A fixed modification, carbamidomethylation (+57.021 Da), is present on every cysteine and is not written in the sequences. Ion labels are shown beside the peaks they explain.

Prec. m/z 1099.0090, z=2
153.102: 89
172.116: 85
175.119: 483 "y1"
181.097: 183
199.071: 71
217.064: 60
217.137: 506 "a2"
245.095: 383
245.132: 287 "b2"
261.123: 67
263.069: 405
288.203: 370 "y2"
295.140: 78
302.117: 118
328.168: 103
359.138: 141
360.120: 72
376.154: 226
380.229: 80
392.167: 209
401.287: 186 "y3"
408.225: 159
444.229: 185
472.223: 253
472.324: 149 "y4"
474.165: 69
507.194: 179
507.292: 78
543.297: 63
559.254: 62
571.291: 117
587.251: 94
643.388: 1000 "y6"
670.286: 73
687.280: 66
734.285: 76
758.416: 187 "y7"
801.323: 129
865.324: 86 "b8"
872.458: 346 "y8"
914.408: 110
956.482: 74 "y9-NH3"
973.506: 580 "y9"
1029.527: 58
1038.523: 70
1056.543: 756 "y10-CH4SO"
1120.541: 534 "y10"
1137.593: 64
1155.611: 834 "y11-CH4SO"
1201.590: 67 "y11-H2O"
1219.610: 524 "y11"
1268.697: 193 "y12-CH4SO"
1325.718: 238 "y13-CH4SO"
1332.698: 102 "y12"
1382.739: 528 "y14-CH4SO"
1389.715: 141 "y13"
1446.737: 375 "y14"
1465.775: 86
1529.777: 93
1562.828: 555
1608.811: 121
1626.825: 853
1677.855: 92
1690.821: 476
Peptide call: MLMDPM(diox)GGIVM(ox)TNDGNAILR (possible); or MLM(diox)DPMGGIVM(ox)TNDGNAILR (unlikely)
Same sequence; the site is what is uncertain.

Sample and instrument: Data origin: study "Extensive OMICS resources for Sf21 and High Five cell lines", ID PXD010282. The study covers Spodoptera frugiperda and Trichoplusia ni. Sample details: strain: Sf21; material: cells; extract: tryptic peptides, high pH reversed-phase prefractionated; method: MaxQuant Andromeda peak list, HCD FTMS. Protein cleavage by trypsin. Processing: isotope clusters collapsed and converted to charge 1; other peaks left as measured.